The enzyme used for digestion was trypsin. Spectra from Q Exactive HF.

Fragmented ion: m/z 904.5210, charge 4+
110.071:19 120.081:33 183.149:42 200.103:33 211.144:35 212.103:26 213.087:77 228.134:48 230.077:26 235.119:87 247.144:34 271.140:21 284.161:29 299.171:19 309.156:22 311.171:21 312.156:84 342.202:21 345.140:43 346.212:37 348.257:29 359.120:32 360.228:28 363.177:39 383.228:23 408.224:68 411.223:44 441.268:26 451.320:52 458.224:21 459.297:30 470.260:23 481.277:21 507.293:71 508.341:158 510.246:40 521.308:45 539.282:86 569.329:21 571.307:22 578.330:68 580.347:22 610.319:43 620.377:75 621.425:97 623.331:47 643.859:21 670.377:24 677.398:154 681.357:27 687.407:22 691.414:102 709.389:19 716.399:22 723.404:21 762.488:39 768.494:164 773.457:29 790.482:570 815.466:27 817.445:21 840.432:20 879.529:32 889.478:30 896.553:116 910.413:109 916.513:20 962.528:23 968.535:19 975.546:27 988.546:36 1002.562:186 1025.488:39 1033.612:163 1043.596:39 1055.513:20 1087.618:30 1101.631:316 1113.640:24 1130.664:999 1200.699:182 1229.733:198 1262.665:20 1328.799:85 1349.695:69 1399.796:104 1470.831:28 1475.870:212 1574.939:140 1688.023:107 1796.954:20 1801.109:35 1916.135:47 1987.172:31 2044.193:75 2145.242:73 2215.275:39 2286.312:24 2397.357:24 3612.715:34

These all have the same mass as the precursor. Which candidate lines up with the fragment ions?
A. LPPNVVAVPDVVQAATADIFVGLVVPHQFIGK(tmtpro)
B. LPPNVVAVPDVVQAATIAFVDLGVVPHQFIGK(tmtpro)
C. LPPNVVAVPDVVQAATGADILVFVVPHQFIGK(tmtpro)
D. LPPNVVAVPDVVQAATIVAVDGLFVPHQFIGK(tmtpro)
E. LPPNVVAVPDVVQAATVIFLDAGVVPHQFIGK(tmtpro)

(C)
Per candidate, the matched b and y ions number 22 for A, 22 for B, 27 for C, 22 for D and 23 for E.

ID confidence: 0.99
Labelled peaks: 110.071 (Imm-H), 120.081 (Imm-F), 183.149 (a2), 200.103 (int. QA), 211.144 (b2), 212.103 (int. PN), 213.087 (int. PD), 228.134 (int. VQ), 235.119 (int. PH), 247.144 (int. VF), 271.140 (int. QAA), 299.171 (int. VQA), 309.156 (int. PPN), 311.171 (int. PNV), 312.156 (int. VPD), 342.202 (int. DIL), 345.140 (int. TGAD), 346.212 (int. VFV), 360.228 (int. LVF), 363.177 (int. PHQ), 408.224 (int. PPNV), 411.223 (int. VPDV), 441.268 (int. DILV), 451.320 (y1), 459.297 (int. LVFV), 481.277 (int. PNVVA), 507.293 (int. PPNVV), 508.341 (y2), 510.246 (int. PHQF), 521.308 (b5), 539.282 (int. PDVVQ), 578.330 (int. PPNVVA), 580.347 (int. PNVVAV), 610.319 (int. PDVVQA), 620.377 (b6), 621.425 (y3), 623.331 (int. PHQFI), 691.414 (b7), 762.488 (a8), 768.494 (y4), 773.457 (b8-NH3), 790.482 (b8), 879.529 (y5-NH3), 896.553 (y5), 1002.562 (b10), 1033.612 (y6), 1101.631 (b11), 1113.640 (y7-NH3), 1130.664 (y7), 1200.699 (b12), 1229.733 (y8), 1328.799 (y9), 1399.796 (b14), 1470.831 (b15), 1475.870 (y10), 1574.939 (y11), 1688.023 (y12), 1796.954 (b19-H2O), 1801.109 (y13), 1916.135 (y14), 1987.172 (y15), 2044.193 (y16), 2145.242 (y17), 2397.357 (y20-H2O)